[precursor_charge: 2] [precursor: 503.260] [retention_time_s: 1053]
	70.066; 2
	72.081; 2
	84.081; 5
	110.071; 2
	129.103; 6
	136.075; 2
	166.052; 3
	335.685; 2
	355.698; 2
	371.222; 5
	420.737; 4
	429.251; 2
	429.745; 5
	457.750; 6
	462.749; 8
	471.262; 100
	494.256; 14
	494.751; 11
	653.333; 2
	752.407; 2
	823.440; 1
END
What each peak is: 72.081 (imm. V), 166.052 (y1), 335.685 (b5^2), 420.737 (b7^2), 471.262 (prec-CH4SO^2), 494.256 (prec-H2O^2), 494.751 (prec-NH3^2), 653.333 (b5-NH3), 752.407 (b6-NH3), 823.440 (b7-NH3)
Likeliest peptide: REVERVAM(+15.99)
Assignment confidence: 0.90
Modifications: oxidation on M8 | Backbone bonds with an ion: 2 of 7 | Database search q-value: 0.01 | Protein's organism: Homo sapiens | Precursor neutral mass: 1004.505 Da

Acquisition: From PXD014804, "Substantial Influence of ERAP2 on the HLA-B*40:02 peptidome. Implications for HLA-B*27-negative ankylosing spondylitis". The sample material stems from Homo sapiens. Sample conditions: strain: HMy2.C1R transfected with HLA-B*40:02; material: B lymphoblastoid cells; extract: HLA class I-bound peptides (W6/32 immunoaffinity, acid elution). There was no protease digestion in this experiment. The instrument in this experiment was Q Exactive; ions were fragmented by HCD.